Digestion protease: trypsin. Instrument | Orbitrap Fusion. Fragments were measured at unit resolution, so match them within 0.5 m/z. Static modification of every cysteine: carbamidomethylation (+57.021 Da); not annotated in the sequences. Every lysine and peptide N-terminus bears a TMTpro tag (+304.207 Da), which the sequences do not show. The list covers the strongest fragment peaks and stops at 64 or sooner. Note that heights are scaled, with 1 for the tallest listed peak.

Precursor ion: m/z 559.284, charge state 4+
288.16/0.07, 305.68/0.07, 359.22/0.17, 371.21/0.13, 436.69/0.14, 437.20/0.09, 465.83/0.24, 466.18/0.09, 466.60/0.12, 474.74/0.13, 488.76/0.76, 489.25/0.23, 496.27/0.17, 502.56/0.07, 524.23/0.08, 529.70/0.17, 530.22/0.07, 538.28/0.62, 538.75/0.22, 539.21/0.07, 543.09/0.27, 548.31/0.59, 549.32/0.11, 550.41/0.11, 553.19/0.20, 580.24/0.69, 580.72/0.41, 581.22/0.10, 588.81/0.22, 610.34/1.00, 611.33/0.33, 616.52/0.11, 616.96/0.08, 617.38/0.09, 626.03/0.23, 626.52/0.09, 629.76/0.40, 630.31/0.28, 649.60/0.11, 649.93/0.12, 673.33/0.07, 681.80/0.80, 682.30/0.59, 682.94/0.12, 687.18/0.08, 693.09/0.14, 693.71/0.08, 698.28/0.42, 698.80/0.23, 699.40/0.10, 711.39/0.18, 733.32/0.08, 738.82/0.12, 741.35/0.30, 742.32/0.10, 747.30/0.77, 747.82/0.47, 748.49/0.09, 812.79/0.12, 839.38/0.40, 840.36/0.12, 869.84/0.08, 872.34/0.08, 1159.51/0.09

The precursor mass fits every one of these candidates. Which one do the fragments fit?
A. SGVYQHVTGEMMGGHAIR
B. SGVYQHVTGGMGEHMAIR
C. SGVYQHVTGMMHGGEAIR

Final answer: A, SGVYQHVTGEMMGGHAIR. Count of matched b and y ions: 30 for A, 18 for B and 20 for C.

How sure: 99%
Fragment ions:
- 288.16: y2
- 305.68: y6 2+
- 359.22: y3
- 371.21: y7 2+
- 436.69: y8 2+
- 466.18: y13 3+
- 488.76: b6 2+
- 496.27: y4
- 529.70: y10 2+
- 538.28: b7 2+
- 548.31: b3
- 549.32: b3 iso1
- 553.19: y5
- 580.24: y11 2+
- 588.81: b8 2+
- 610.34: y6
- 611.33: y6 iso1
- 629.76: y12 2+
- 649.93: b16 3+
- 681.80: b10 2+
- 698.28: y13 2+
- 711.39: b4
- 741.35: y7
- 742.32: y7 iso1
- 747.30: b11 2+
- 812.79: b12 2+
- 839.38: b5
- 840.36: b5 iso1
- 869.84: b14 2+
- 872.34: y8
- 1159.51: y11